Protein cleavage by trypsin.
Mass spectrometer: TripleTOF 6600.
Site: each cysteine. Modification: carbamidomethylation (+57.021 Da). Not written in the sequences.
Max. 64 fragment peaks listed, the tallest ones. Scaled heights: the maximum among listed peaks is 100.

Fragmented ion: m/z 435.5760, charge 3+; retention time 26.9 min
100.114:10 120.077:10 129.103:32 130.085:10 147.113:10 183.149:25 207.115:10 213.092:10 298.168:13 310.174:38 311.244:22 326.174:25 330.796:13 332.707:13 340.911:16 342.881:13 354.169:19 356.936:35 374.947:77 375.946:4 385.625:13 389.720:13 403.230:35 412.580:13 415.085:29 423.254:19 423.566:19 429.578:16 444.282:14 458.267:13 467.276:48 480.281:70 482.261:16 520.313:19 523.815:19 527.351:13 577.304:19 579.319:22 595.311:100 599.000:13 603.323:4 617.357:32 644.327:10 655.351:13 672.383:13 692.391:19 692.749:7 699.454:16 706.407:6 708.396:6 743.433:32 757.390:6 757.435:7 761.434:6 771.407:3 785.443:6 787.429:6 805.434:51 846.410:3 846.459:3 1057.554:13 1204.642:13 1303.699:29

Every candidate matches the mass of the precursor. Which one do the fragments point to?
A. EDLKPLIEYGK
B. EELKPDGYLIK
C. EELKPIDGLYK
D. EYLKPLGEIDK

The peptide is EELKPIDGLYK (C). Per candidate, the matched b and y ions number 1 for A, 6 for B, 10 for C and 1 for D.

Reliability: almost certain, 99%
Fragment annotation: 129.10 (y1-H2O), 130.09 (y1-NH3), 147.11 (y1), 310.17 (y2), 354.17 (b3-H2O), 403.23 (y7^2), 423.25 (y3), 429.58 (prec-H2O^3), 458.27 (y8-H2O^2), 467.28 (y8^2), 480.28 (y4), 482.26 (b4-H2O), 523.82 (y9^2), 577.30 (y5-H2O), 579.32 (b5-H2O), 595.31 (y5), 692.39 (b6-H2O), 708.40 (y6), 787.43 (y7-H2O), 805.43 (y7)